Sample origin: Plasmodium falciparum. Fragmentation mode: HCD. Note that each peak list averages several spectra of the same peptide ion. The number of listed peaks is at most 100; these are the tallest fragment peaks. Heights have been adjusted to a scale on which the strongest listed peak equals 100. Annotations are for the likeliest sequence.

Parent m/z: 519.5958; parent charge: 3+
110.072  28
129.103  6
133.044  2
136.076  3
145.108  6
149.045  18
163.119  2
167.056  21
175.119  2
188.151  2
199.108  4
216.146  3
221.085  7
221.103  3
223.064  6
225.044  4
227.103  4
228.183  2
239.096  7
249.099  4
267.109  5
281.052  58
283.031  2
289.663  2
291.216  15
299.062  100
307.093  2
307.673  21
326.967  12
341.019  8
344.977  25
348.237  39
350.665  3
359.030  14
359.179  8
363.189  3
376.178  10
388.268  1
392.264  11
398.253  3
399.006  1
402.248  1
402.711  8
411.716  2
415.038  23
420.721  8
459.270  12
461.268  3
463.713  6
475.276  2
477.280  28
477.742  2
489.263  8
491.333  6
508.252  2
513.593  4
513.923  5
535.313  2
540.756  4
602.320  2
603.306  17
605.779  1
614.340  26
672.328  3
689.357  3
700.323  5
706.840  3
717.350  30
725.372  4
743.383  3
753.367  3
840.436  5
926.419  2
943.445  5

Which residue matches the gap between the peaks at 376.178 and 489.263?
They sit 113.085 apart, and that matches leucine or isoleucine (L/I) (residue mass 113.084).

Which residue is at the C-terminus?
K, that is, lysine.

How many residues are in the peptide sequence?
Residues: 11.

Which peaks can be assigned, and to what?
291.216 [y1 +K[iTRAQ4plex]], 348.237 [y2 +G], 477.280 [y3 +E], 614.340 [y4 +H], 307.673 [y4^2], 743.383 [y5 +E], 840.436 [y6 +P], 420.721 [y6^2], 477.742 [y7^2 +N], 216.146 [b1 +[iTRAQ4plex]-A], 376.178 [b2 +C[Carbamidomethyl]], 489.263 [b3 +L], 603.306 [b4 +N], 717.350 [b5 +N], 943.445 [b7 +PE], 540.756 [b8^2 +H], 459.270 [y3-18], 725.372 [y5-18], 363.189 [y5-18^2], 411.716 [y6-18^2], 700.323 [b5-17], 926.419 [b7-17], 188.151 [a1], 461.268 [a3], 689.357 [a5], 513.593 [p-18^3], 513.923 [p-17^3], 199.108 [PE-28 internal], 227.103 [PE internal], 249.099 [EH-18 internal], 267.109 [EH internal], 110.072 [immonium H], 133.044 [immonium C(cam)], 145.108 [cleaved tag]

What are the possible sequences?
1. [iTRAQ4plex]-AC[Carbamidomethyl]LNNPEHEGK[iTRAQ4plex] [secure]